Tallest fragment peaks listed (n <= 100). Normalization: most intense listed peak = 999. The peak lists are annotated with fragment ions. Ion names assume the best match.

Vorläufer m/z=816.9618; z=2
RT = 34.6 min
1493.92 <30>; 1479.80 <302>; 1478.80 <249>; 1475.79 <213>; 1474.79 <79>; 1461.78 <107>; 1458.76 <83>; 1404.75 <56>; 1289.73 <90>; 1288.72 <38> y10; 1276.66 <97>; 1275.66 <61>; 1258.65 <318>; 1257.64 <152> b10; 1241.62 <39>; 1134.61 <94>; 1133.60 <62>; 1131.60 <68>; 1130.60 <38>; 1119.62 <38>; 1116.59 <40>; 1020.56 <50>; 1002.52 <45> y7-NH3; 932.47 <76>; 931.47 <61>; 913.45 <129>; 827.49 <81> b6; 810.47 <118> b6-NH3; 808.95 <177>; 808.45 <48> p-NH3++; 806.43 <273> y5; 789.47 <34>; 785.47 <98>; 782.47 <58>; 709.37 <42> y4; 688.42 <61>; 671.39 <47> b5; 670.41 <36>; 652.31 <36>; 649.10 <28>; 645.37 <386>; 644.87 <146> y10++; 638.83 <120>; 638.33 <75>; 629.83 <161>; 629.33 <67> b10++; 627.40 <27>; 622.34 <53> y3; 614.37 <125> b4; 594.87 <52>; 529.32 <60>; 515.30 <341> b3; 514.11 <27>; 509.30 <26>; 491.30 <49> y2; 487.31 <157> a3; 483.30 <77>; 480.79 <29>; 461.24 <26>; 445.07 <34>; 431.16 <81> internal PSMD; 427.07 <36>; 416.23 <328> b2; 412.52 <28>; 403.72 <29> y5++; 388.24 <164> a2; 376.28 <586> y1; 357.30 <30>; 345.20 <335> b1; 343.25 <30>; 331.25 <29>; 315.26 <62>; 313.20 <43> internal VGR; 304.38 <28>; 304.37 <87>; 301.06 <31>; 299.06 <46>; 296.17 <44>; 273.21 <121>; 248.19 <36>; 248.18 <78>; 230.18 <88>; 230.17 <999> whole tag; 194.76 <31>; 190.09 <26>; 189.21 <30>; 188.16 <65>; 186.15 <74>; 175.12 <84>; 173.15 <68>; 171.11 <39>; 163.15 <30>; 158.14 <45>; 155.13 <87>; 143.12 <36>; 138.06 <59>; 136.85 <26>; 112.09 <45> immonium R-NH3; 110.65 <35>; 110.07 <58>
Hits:
  (tmt)-DAVVGRPSMDK(tmt) - secure, 99%
Calculated monoisotopic mass: 1631.9071 Da; Precursor mass error: +1.2 ppm; Bonds covered: 10 of 10; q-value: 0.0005; Source protein: Atlastin-3 (ATL3, Q6DD88); Residues: 528-538; Organism: Homo sapiens; Neutral mass: 1631.909 Da

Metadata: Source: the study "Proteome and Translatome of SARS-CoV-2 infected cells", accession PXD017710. Sample organism: Homo sapiens. Methanol/chloroform precipitation, urea lysis, LysC/trypsin digestion, C18 SepPak desalting, TMT labelling, pooling, high-pH reversed-phase fractionation (8 fractions); Q Exactive HF. Sample details: run type: fraction series; material: cells; fraction: 4. The peptides come from proteins digested with trypsin. The spectra come from Q Exactive HF, and fragmentation was by HCD.